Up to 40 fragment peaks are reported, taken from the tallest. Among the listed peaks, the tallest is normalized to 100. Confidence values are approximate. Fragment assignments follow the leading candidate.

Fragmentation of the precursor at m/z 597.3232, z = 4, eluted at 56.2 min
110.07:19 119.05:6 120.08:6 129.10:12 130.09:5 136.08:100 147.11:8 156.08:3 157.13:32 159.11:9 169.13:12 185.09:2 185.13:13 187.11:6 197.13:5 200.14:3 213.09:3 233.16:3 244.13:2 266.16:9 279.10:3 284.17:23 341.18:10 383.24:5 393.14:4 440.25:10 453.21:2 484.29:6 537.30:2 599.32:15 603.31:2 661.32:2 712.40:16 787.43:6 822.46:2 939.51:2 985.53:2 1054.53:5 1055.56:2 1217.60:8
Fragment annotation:
147.11 y1
284.17 y2
383.24 y3
484.29 y4
599.32 y5
712.40 y6
939.51 y8
1217.60 y10
185.13 b2
787.43 b7
129.10 y1-H2O
130.09 y1-NH3
266.16 y2-H2O
157.13 a2
159.11 internal-VS-CO
169.13 internal-VP-CO
185.09 internal-PD-CO
187.11 internal-VS
197.13 internal-VP
213.09 internal-PD
244.13 internal-DK
279.10 internal-YD
341.18 internal-PDK
393.14 internal-YDN
440.25 internal-PDKV
453.21 internal-DTVH
537.30 internal-PDKVP
661.32 internal-PVSVYD
110.07 immonium H
136.08 immonium Y
Proposed sequence: ALYPDKVPVSVYDNLIDTVHK
Confidence: confident, 99%
Chemical formula: C110H172N26O33 | Monoisotopic mass: 2385.2580 Da | Matched intensity: 91% | Bonds covered: 10 of 20 | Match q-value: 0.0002 | Source protein: Oligopeptidase F (pepF, S5ZZB5) | Protein positions: 267-287 | Measured neutral mass: 2385.264 Da | Stretches of unproven order: A1-L2, Y3-V7, P8-V11, Y12-D13, N14-L15

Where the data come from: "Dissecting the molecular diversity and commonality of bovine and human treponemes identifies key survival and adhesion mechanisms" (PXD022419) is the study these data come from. Recorded for this sample: organism: Treponema pedis; material: cell pellet. Proteolytic enzyme: trypsin. Instrument used: Q Exactive.